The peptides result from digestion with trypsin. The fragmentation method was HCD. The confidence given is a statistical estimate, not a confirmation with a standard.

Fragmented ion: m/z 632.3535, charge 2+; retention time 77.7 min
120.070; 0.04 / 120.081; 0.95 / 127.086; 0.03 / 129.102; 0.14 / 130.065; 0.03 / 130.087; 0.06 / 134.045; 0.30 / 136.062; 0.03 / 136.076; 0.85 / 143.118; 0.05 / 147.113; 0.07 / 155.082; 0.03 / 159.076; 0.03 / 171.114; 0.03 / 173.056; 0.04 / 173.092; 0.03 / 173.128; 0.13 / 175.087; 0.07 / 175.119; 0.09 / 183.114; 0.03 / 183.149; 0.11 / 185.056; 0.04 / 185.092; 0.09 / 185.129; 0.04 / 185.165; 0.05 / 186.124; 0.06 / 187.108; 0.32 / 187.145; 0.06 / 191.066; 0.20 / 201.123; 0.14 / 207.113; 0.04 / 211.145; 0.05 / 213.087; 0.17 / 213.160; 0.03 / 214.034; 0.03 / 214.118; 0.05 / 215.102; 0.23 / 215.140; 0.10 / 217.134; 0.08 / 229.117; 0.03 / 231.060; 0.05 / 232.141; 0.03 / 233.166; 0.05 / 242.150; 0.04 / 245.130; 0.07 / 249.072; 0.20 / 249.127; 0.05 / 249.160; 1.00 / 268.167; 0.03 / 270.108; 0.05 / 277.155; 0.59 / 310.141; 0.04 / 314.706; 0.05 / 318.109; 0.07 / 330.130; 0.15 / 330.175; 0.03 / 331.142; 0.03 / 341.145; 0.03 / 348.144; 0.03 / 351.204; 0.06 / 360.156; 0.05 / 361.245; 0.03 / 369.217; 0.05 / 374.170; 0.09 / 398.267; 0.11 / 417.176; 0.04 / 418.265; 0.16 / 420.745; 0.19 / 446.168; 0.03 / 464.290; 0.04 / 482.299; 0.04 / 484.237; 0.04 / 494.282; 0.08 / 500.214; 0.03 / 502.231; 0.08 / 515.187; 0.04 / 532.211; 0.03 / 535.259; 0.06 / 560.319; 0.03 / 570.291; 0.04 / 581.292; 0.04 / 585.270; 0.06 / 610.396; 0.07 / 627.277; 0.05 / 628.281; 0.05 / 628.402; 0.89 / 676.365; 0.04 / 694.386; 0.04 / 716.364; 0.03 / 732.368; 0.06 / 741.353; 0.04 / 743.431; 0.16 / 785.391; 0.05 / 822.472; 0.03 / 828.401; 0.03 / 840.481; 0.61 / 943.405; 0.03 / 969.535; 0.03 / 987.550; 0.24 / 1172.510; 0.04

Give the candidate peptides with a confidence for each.
1. YLFPDPIGTLK - 0.99

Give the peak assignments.
F immonium	120.081
y1-18	129.102
y1-17	130.087
Y immonium	136.076
IG-28 internal	143.118
y1	147.113
GT internal	159.076
IG internal	171.114
PI-28 internal	183.149
PD-28 internal	185.092
TL-28 internal	187.145
PI internal	211.145
PD internal	213.087
TL internal	215.140
FP-28 internal	217.134
FP internal	245.130
a2	249.160
PIG internal	268.167
b2	277.155
PDP internal	310.141
y6^2+	314.706
FPD internal	360.156
y3	361.245
y4	418.265
y8^2+	420.745
PIGTL internal	482.299
y9^2+	494.282
PDPIGT internal	581.292
y6-18	610.396
y6	628.402
y7	743.431
y8-18	822.472
y8	840.481
y9-18	969.535
y9	987.550

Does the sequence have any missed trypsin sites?
None present.

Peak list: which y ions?
y1, y3, y4, y6, y7, y8 and y9.

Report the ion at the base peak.
m/z 249.160 is a2: the first 2 residues (YL), charge 1+, minus CO.

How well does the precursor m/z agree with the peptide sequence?
The calculated m/z equals 632.3528; accordingly, the error equals +1.1 ppm.